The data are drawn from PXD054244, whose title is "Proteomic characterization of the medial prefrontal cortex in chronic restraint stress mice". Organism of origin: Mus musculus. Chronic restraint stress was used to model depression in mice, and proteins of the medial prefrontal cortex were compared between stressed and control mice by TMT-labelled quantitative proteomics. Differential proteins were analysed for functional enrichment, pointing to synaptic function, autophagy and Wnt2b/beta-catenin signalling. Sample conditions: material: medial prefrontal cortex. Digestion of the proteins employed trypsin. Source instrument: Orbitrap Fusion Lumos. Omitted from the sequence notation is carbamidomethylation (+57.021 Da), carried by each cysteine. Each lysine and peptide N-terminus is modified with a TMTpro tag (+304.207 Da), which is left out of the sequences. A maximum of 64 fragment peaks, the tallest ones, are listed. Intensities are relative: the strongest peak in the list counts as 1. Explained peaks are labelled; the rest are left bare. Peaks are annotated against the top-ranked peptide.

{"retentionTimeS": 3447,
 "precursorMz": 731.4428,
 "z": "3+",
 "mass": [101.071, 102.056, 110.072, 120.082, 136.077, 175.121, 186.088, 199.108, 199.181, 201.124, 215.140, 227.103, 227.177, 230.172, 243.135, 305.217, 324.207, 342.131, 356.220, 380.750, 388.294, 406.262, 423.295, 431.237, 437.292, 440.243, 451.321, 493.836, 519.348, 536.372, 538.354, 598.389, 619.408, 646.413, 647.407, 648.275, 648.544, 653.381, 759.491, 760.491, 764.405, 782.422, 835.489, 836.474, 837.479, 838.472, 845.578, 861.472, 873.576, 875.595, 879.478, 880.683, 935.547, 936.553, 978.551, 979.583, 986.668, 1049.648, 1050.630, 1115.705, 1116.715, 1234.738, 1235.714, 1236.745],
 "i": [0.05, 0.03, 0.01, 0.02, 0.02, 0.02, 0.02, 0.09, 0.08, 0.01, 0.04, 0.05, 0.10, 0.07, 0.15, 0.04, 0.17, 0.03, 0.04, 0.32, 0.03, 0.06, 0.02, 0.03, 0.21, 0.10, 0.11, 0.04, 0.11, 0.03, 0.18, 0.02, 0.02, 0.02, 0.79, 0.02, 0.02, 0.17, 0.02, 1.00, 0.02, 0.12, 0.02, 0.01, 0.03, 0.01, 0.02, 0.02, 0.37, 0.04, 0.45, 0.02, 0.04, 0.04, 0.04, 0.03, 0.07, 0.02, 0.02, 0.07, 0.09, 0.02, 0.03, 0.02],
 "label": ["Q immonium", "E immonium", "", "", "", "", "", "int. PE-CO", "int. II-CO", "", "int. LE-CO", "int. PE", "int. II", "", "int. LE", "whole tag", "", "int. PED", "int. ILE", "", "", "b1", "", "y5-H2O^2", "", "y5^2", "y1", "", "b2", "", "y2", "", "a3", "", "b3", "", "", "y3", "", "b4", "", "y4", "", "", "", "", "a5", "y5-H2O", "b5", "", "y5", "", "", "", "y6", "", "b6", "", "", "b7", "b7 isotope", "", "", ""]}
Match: TLQIILEVVPEDSK (99%)
Monoisotopic mass: 2191.2961 Da
Precursor error: +4.8 ppm
Cleavages seen: 13 of 13
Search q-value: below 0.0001
Source protein: Cystine/glutamate transporter (Slc7a11, Q9WTR6)
Location: 487-500
Taxon: Mus musculus
Measured neutral mass: 2191.307 Da
Order not shown by the fragments: none